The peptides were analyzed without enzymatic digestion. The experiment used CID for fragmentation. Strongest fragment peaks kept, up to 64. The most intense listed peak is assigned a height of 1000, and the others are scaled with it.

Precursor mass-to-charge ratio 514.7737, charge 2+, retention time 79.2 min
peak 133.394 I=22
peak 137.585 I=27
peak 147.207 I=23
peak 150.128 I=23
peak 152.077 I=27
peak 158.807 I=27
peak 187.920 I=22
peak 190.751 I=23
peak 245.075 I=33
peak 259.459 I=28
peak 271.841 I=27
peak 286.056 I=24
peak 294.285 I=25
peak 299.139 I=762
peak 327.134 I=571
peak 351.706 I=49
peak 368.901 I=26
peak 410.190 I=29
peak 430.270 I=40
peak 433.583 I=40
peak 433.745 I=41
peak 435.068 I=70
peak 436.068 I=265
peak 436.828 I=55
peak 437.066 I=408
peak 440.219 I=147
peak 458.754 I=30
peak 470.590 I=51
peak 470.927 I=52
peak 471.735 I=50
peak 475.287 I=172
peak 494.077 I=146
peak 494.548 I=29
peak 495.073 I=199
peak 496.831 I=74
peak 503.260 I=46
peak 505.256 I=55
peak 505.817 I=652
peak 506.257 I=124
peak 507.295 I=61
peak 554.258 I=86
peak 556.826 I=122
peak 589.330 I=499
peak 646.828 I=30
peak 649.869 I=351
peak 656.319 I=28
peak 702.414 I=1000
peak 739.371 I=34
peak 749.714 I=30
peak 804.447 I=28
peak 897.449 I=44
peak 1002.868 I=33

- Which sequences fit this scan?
  YYINGKTGL (prob. 99%)

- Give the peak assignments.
  299.139 = a2; 327.134 = b2; 351.706 = y7(2+); 440.219 = b3; 475.287 = y5; 506.257 = precursor-17(2+); 554.258 = b4; 589.330 = y6; 702.414 = y7; 739.371 = b6; 897.449 = b8